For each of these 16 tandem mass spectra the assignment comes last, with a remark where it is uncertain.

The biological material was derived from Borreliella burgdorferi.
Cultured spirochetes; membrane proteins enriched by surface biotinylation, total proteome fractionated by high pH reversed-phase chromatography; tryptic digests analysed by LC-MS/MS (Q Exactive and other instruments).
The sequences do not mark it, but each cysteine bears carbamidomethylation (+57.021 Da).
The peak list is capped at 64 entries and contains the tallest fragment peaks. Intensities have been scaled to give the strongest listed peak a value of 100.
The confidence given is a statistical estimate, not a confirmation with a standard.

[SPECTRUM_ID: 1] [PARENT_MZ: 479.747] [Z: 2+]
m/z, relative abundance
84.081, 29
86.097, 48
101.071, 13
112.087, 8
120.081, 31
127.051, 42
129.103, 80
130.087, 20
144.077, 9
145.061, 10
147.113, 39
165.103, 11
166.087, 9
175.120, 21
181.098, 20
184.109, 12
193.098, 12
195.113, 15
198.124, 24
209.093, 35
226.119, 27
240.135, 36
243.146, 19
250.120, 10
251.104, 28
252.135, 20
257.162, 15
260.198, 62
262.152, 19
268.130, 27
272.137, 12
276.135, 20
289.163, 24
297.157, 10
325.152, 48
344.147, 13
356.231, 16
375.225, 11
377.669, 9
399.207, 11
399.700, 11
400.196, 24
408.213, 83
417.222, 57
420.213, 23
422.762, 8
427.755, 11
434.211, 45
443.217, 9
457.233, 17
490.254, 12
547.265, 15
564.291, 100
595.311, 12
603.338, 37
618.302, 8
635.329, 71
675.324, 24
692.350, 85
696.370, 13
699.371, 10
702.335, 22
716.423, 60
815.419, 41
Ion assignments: -
Hits: unidentified

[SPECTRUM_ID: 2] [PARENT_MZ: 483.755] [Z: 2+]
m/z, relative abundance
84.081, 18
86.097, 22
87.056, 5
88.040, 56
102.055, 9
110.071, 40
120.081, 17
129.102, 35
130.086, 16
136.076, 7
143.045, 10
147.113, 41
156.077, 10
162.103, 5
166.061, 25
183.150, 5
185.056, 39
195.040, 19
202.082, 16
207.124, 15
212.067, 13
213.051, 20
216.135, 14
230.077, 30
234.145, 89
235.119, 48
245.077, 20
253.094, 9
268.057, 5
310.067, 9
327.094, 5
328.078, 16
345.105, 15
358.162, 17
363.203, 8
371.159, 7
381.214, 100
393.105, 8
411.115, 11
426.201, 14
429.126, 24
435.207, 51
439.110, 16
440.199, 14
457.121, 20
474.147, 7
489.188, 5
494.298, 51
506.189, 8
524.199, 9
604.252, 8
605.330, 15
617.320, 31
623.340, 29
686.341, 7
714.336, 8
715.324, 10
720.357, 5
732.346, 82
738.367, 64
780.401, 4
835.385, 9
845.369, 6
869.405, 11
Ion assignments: -
Hits: not identified

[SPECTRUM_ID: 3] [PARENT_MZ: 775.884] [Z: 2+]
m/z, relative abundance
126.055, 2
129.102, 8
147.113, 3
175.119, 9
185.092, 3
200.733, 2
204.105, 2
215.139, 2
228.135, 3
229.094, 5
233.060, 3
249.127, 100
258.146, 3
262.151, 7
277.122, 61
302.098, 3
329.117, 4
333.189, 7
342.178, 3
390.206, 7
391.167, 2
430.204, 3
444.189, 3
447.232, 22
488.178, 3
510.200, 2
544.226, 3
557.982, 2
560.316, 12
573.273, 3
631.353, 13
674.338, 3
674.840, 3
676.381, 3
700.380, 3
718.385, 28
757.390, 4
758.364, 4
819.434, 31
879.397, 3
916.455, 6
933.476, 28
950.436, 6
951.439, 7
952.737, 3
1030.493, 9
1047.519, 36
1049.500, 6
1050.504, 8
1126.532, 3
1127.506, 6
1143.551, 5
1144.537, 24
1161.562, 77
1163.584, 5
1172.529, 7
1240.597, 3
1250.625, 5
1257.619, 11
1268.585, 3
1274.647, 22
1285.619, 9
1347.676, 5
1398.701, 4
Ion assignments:
| m/z | ion |
|---|---|
| 1274.647 | y11 |
| 277.122 | b2 +EF |
| 390.206 | b3 +I |
| 631.353 | b5 +QI |
| 718.385 | b6 +S |
| 1257.619 | y11-NH3 |
| 700.380 | b6-H2O |
| 916.455 | b8-H2O |
| 249.127 | a2 |
| 215.139 | int. TL |
| 228.135 | int. LN |
Hits:
1. EFIQISN[+0.9840]TLNAYH: favoured
2. EFIQISNTLN[+0.9840]AYH: outside chance

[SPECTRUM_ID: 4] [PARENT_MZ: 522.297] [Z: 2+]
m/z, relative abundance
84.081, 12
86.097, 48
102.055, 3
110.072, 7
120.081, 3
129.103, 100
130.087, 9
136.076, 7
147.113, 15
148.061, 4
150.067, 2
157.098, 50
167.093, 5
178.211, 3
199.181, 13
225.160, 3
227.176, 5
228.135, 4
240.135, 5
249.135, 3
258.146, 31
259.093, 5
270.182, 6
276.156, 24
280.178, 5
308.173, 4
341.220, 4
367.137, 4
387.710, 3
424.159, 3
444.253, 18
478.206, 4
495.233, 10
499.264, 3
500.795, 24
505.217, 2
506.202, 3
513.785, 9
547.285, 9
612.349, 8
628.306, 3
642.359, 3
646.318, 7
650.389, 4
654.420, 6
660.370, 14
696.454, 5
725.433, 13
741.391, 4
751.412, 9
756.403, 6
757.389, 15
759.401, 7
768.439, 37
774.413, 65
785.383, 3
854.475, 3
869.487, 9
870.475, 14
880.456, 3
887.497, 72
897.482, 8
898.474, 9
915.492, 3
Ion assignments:
| m/z | ion |
|---|---|
| 147.113 | y1 +K |
| 276.156 | y2 +E |
| 547.285 | y4 +RD |
| 660.370 | y5 +L |
| 774.413 | y6 +N |
| 387.710 | y6^2+ |
| 887.497 | y7 +L |
| 444.253 | y7^2+ |
| 129.103 | y1-H2O |
| 130.087 | y1-NH3 |
| 258.146 | y2-H2O |
| 642.359 | y5-H2O |
| 756.403 | y6-H2O |
| 757.389 | y6-NH3 |
| 869.487 | y7-H2O |
| 870.475 | y7-NH3 |
| 228.135 | int. LN |
| 341.220 | int. LNL |
| 499.264 | int. NLRD |
| 84.081 | imm(K-NH3) |
| 86.097 | imm(L/I) |
| 102.055 | imm(E) |
Hits:
1. [+42.0106]-ILNLRDEK selected as M+1: probable

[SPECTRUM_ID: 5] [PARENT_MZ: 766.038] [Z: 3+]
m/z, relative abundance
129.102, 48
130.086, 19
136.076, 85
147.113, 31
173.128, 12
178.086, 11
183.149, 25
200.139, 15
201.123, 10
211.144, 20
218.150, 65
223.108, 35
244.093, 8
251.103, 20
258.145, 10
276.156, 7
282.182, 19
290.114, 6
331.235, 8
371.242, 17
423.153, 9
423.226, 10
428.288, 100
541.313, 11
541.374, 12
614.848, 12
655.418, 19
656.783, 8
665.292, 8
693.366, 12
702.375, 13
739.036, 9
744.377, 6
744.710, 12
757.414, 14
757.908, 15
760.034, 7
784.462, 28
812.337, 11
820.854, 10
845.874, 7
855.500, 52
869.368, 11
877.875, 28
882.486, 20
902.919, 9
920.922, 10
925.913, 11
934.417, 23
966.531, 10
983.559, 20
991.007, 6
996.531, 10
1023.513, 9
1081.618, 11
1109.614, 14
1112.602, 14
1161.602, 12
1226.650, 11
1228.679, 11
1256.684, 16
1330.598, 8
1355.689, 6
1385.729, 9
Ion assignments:
| m/z | ion |
|---|---|
| 147.113 | y1 +K |
| 218.150 | y2 +A |
| 331.235 | y3 +I |
| 428.288 | y4 +P |
| 541.374 | y5 +L |
| 655.418 | y6 +N |
| 784.462 | y7 +E |
| 855.500 | y8 +A |
| 983.559 | y9 +Q |
| 1112.602 | y10 +E |
| 1226.650 | y11 +N |
| 1355.689 | y12 +E |
| 251.103 | b2 +YS |
| 423.153 | b4 +GD |
| 665.292 | b6 +KN |
| 812.337 | b7 +M[+15.9949] |
| 656.783 | b11^2+ |
| 820.854 | b14^2+ +QAE |
| 877.875 | b15^2+ +N |
| 934.417 | b16^2+ +L |
| 129.102 | y1-H2O |
| 130.086 | y1-NH3 |
| 200.139 | y2-H2O |
| 201.123 | y2-NH3 |
| 966.531 | y9-NH3 |
| 290.114 | b3-H2O |
| 869.368 | b15-NH3^2+ |
| 925.913 | b16-NH3^2+ |
| 223.108 | a2 |
| 744.377 | parent-CH4SO^3+ |
| 760.034 | parent-NH3^3+ |
| 183.149 | int. LP-CO |
| 211.144 | int. LP |
| 244.093 | int. EN |
| 258.145 | int. KE |
| 282.182 | int. PIA |
| 136.076 | imm(Y) |
| 744.710 | parent-CH4SO^3+ 13C |
Hits:
1. YSGDKNM[+15.9949]KENEQAENLPIAK selected as M+1: secure

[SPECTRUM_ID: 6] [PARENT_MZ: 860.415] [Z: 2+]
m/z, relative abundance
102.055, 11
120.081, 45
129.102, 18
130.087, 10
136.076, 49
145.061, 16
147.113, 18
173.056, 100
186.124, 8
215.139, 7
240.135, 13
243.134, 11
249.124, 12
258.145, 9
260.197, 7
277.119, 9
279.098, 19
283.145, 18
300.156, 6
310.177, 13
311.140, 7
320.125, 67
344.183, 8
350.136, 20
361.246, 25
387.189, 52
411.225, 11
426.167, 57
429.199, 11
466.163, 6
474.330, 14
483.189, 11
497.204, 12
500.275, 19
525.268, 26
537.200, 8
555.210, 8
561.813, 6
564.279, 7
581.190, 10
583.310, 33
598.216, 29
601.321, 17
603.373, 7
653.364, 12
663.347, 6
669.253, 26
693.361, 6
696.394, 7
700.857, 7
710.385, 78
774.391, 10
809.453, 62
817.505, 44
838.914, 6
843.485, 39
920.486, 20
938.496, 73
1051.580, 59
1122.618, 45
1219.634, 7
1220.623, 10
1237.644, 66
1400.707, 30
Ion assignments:
| m/z | ion |
|---|---|
| 147.113 | y1 +K |
| 310.177 | y2 +Y |
| 411.225 | y3 +T |
| 525.268 | y4 +N |
| 653.364 | y5 +K |
| 710.385 | y6 +G |
| 809.453 | y7 +V |
| 938.496 | y8 +E |
| 1051.580 | y9 +L |
| 1122.618 | y10 +A |
| 561.813 | y10^2+ |
| 1237.644 | y11 +D |
| 1400.707 | y12 +Y |
| 700.857 | y12^2+ |
| 774.391 | y13^2+ +F |
| 129.102 | y1-H2O |
| 130.087 | y1-NH3 |
| 693.361 | y6-NH3 |
| 920.486 | y8-H2O |
| 1219.634 | y11-H2O |
| 1220.623 | y11-NH3 |
| 186.124 | int. GK |
| 215.139 | int. LE-CO |
| 243.134 | int. LE |
| 279.098 | int. YD |
| 283.145 | int. FY-CO |
| 300.156 | int. DAL |
| 311.140 | int. FY |
| 350.136 | int. YDA |
| 426.167 | int. FYD |
| 429.199 | int. DALE |
| 497.204 | int. FYDA |
| 102.055 | imm(E) |
| 120.081 | imm(F) |
| 136.076 | imm(Y) |
Hits:
1. [+42.0106]-EFYDALEVGKNTYK selected as M+1: probable

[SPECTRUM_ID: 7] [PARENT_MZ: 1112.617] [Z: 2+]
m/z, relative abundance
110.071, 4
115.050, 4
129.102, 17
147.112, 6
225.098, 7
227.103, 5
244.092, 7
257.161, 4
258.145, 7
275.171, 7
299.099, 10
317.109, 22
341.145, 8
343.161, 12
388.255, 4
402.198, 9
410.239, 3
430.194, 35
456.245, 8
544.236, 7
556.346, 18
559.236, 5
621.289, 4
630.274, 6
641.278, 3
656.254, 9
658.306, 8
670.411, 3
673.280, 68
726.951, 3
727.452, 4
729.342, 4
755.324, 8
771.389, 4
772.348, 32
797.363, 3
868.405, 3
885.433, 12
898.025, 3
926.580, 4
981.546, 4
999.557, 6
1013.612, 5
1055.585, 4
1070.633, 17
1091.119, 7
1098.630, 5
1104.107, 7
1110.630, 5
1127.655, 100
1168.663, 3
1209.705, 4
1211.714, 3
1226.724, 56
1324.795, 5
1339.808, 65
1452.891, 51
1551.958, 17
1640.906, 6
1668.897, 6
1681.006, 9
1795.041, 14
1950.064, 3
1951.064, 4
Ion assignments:
| m/z | ion |
|---|---|
| 147.112 | y1 +K |
| 275.171 | y2 +Q |
| 388.255 | y3 +I |
| 556.346 | y5 +PA |
| 926.580 | y8 +TRI |
| 1013.612 | y9 +S |
| 1070.633 | y10 +G |
| 1127.655 | y11 +G |
| 1226.724 | y12 +V |
| 1339.808 | y13 +L |
| 670.411 | y13^2+ |
| 1452.891 | y14 +I |
| 726.951 | y14^2+ |
| 1551.958 | y15 +V |
| 1681.006 | y16 +E |
| 1668.897 | b16 |
| 1950.064 | b19 +PAI |
| 129.102 | y1-H2O |
| 257.161 | y2-H2O |
| 258.145 | y2-NH3 |
| 1110.630 | y11-NH3 |
| 1209.705 | y12-NH3 |
| 1640.906 | a16 |
| 1104.107 | parent-NH3^2+ |
| 115.050 | int. GG |
| 410.239 | int. PAIQ |
| 727.452 | y14^2+ 13C |
| 1951.064 | b19 13C |
Hits:
1. [+42.0106]-ASDIN[+0.9840]EVILVGGSTRIPAIQK: secure

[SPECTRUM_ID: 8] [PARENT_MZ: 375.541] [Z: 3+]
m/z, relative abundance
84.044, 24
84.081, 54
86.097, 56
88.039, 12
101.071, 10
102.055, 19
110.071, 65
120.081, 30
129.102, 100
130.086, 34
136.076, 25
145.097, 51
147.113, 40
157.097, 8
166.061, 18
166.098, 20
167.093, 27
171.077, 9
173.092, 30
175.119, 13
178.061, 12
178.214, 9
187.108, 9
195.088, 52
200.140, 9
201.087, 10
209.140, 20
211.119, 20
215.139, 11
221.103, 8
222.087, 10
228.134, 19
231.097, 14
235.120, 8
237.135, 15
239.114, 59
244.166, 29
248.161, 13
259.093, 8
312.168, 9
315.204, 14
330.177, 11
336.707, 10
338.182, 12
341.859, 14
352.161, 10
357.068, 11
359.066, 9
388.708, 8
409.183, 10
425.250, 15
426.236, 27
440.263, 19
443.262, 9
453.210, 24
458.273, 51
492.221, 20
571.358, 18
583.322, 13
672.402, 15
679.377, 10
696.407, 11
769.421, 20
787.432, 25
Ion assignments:
| m/z | ion |
|---|---|
| 147.113 | y1 +K |
| 330.177 | b3 +SKN |
| 458.273 | b4 +K |
| 571.358 | b5 +L |
| 129.102 | y1-H2O |
| 130.086 | y1-NH3 |
| 388.708 | y6-H2O^2+ |
| 312.168 | b3-H2O |
| 440.263 | b4-H2O |
| 84.044 | imm(E-H2O) |
| 84.081 | imm(K-NH3) |
| 86.097 | imm(L/I) |
| 102.055 | imm(E) |
| 136.076 | imm(Y) |
Hits:
1. SKNKLEYNK selected as M+1: favoured
2. SKNKLEYN[+0.9840]K: outside chance

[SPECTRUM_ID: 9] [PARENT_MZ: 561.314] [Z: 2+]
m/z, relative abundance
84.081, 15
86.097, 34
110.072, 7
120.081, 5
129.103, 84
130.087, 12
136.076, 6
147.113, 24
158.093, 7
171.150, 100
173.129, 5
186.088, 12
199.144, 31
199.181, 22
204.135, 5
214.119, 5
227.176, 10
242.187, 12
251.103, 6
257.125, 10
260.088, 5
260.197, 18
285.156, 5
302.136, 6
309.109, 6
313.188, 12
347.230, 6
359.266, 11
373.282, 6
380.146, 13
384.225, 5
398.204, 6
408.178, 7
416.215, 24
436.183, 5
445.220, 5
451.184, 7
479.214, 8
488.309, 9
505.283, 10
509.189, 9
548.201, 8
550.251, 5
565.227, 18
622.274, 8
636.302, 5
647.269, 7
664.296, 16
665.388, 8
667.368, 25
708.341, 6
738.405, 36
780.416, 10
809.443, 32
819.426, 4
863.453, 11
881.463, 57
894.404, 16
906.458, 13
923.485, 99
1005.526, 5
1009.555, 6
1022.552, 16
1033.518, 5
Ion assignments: -
Hits: unassigned

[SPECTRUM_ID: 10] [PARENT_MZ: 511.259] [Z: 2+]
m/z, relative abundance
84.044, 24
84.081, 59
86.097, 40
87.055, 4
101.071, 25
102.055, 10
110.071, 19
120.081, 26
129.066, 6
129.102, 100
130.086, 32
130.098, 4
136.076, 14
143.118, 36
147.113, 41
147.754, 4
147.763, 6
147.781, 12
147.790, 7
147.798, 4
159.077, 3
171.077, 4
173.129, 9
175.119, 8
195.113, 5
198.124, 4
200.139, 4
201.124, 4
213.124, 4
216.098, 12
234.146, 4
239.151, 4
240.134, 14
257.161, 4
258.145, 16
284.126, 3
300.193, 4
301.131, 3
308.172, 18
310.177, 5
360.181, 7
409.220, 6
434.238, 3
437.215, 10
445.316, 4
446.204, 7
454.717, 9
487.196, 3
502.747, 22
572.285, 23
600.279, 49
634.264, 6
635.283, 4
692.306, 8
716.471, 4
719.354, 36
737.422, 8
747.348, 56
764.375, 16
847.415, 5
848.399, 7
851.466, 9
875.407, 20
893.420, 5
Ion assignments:
| m/z | ion |
|---|---|
| 147.113 | y1 +K |
| 487.196 | b4 |
| 600.279 | b5 +I |
| 747.348 | b6 +F |
| 875.407 | b8 +AG |
| 129.102 | y1-H2O |
| 130.086 | y1-NH3 |
| 257.161 | y3-H2O |
| 258.145 | y3-NH3 |
| 84.044 | a1 |
| 572.285 | a5 |
| 719.354 | a6 |
| 847.415 | a8 |
| 502.747 | parent-NH3^2+ |
| 84.081 | imm(K-NH3) |
| 86.097 | imm(L/I) |
| 87.055 | imm(N) |
| 102.055 | imm(E) |
| 120.081 | imm(F) |
Hits:
1. [-18.0106]-EFNNIFAGK: probable

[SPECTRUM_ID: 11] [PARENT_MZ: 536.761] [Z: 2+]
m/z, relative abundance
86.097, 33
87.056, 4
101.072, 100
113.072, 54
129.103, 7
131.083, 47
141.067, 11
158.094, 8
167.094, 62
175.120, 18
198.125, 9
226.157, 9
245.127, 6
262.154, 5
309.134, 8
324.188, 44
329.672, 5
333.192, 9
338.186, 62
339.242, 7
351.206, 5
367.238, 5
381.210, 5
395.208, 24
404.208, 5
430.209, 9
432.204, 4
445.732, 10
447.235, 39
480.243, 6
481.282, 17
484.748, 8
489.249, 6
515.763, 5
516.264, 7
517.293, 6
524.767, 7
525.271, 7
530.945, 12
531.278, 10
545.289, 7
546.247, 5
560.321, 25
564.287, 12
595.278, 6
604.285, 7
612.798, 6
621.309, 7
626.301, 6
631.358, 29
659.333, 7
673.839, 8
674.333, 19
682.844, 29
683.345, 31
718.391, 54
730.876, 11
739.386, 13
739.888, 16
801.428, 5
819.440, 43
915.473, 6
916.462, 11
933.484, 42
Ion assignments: -
Hits: none found

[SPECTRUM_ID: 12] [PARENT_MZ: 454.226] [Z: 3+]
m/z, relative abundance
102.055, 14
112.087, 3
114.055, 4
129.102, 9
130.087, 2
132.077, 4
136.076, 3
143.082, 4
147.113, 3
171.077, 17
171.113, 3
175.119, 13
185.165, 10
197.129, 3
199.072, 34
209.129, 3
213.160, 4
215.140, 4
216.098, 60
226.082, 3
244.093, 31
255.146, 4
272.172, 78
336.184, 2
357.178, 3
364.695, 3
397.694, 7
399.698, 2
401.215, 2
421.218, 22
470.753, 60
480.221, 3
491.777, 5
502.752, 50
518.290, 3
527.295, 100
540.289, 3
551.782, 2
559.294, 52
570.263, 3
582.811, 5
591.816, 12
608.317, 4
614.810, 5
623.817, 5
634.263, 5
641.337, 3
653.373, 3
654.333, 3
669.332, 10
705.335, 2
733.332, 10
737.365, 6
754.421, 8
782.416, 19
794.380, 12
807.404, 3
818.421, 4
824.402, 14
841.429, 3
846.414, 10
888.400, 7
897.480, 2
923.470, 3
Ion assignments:
| m/z | ion |
|---|---|
| 147.113 | y1 +K |
| 794.380 | y6 |
| 397.694 | y6^2+ |
| 502.752 | y8^2+ +PI |
| 559.294 | y9^2+ +I |
| 623.817 | y10^2+ +E |
| 244.093 | b2 +NE |
| 357.178 | b3 +I |
| 129.102 | y1-H2O |
| 130.087 | y1-NH3 |
| 614.810 | y10-H2O^2+ |
| 226.082 | b2-H2O |
| 216.098 | a2 |
| 102.055 | imm(E) |
Hits:
1. NEIPIN[+0.9840]QFQEK: favoured
2. NEIPINQ[+0.9840]FQEK: outside chance
3. NEIPINQFQ[+0.9840]EK: outside chance

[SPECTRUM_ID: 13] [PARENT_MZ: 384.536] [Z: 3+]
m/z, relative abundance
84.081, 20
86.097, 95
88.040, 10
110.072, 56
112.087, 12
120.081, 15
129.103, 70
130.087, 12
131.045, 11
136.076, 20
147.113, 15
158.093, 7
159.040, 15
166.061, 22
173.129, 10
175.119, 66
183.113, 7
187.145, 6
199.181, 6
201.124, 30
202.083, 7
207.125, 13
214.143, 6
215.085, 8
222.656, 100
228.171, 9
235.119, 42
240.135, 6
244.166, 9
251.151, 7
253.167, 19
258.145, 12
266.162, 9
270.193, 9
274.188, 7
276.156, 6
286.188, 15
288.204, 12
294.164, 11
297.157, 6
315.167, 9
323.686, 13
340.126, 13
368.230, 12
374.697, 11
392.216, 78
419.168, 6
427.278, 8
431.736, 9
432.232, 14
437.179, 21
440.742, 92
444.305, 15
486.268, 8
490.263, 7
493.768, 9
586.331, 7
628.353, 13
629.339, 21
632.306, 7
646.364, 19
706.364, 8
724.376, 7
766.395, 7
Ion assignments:
| m/z | ion |
|---|---|
| 175.119 | y1 +R |
| 444.305 | y3 +LR |
| 222.656 | y3^2+ |
| 646.364 | y5 +SD |
| 323.686 | y5^2+ |
| 392.216 | y6^2+ +H |
| 440.742 | y7^2+ +P |
| 294.164 | y7^3+ |
| 158.093 | y1-NH3 |
| 427.278 | y3-NH3 |
| 214.143 | y3-NH3^2+ |
| 628.353 | y5-H2O |
| 629.339 | y5-NH3 |
| 766.395 | y6-NH3 |
| 431.736 | y7-H2O^2+ |
| 432.232 | y7-NH3^2+ |
| 207.125 | int. PH-CO |
| 235.119 | int. PH |
| 270.193 | int. LR |
| 340.126 | int. HSD |
| 437.179 | int. PHSD |
| 706.364 | int. PHSDLR |
| 86.097 | imm(L/I) |
| 88.040 | imm(D) |
| 110.072 | imm(H) |
| 112.087 | imm(R-NH3) |
Hits:
1. [+42.0106]-DLPHSDLRR selected as M+1: probable

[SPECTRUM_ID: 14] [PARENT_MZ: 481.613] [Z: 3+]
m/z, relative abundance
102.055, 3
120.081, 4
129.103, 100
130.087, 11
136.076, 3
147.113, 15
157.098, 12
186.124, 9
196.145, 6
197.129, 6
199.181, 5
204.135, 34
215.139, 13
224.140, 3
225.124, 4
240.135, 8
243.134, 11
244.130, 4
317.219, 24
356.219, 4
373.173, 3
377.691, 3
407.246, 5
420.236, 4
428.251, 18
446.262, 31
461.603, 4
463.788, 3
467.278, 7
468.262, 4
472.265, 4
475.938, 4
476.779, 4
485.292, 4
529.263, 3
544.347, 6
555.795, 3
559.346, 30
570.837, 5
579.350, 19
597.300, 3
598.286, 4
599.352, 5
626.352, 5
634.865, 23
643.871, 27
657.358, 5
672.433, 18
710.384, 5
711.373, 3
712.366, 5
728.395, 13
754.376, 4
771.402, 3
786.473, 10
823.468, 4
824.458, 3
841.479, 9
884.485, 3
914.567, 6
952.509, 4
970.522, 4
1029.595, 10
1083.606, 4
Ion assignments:
| m/z | ion |
|---|---|
| 147.113 | y1 +K |
| 204.135 | y2 +G |
| 317.219 | y3 +L |
| 446.262 | y4 +E |
| 559.346 | y5 +I |
| 672.433 | y6 +L |
| 786.473 | y7 +N |
| 914.567 | y8 +K |
| 1029.595 | y9 +D |
| 579.350 | y10^2+ +K |
| 643.871 | y11^2+ +E |
| 129.103 | y1-H2O |
| 130.087 | y1-NH3 |
| 186.124 | y2-H2O |
| 428.251 | y4-H2O |
| 570.837 | y10-NH3^2+ |
| 634.865 | y11-H2O^2+ |
| 215.139 | int. IE-CO |
| 225.124 | int. IE-H2O |
| 243.134 | int. IE |
| 244.130 | int. KD |
| 356.219 | int. LIE |
| 373.173 | int. EKD |
| 102.055 | imm(E) |
Hits:
1. [+42.0106]-IEKDKNLIELGK selected as M+1: probable

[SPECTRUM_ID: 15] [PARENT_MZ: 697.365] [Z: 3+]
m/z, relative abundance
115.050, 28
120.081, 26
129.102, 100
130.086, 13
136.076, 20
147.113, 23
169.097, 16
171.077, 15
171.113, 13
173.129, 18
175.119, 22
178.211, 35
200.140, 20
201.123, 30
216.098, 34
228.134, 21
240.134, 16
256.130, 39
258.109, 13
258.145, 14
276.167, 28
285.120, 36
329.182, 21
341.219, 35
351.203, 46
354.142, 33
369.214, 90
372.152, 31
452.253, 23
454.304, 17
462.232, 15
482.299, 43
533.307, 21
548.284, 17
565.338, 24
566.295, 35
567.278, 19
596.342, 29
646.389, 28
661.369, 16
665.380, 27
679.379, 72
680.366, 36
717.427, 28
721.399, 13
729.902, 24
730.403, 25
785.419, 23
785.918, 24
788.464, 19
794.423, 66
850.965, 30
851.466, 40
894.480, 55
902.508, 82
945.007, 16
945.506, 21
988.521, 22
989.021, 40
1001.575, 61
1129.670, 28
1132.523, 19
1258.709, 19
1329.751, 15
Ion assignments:
| m/z | ion |
|---|---|
| 175.119 | y1 +R |
| 276.167 | y2 +T |
| 533.307 | y4 +KE |
| 646.389 | y5 +L |
| 717.427 | y6 +A |
| 788.464 | y7 +A |
| 902.508 | y8 +N |
| 1001.575 | y9 +V |
| 1129.670 | y10 +K |
| 565.338 | y10^2+ |
| 1258.709 | y11 +E |
| 1329.751 | y12 +A |
| 665.380 | y12^2+ |
| 729.902 | y13^2+ +E |
| 794.423 | y14^2+ +E |
| 850.965 | y15^2+ +L |
| 894.480 | y16^2+ +S |
| 945.007 | y17^2+ +T |
| 988.521 | y18^2+ +S |
| 785.419 | y14-H2O^2+ |
| 329.182 | int. AEK |
| 730.403 | y13^2+ 13C |
| 785.918 | y14-H2O^2+ 13C |
| 851.466 | y15^2+ 13C |
| 945.506 | y17^2+ 13C |
| 989.021 | y18^2+ 13C |
Hits:
1. [+42.0106]-ASTSLEEAEKVNAALKETR selected as M+1: secure

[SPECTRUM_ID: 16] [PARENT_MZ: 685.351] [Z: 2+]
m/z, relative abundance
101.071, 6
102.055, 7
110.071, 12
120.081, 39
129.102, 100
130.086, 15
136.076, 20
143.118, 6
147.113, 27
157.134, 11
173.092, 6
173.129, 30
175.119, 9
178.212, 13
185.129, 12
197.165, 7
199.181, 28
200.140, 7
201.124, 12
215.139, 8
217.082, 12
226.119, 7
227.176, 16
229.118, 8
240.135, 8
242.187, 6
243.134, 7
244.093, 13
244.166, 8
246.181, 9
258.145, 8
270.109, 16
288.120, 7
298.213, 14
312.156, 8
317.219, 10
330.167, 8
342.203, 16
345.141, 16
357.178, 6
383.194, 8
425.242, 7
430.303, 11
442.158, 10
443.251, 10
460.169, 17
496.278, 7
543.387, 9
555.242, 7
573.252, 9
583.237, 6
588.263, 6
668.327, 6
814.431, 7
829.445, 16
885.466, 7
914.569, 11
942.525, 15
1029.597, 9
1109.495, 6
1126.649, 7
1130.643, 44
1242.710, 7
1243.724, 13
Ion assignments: -
Hits: unassigned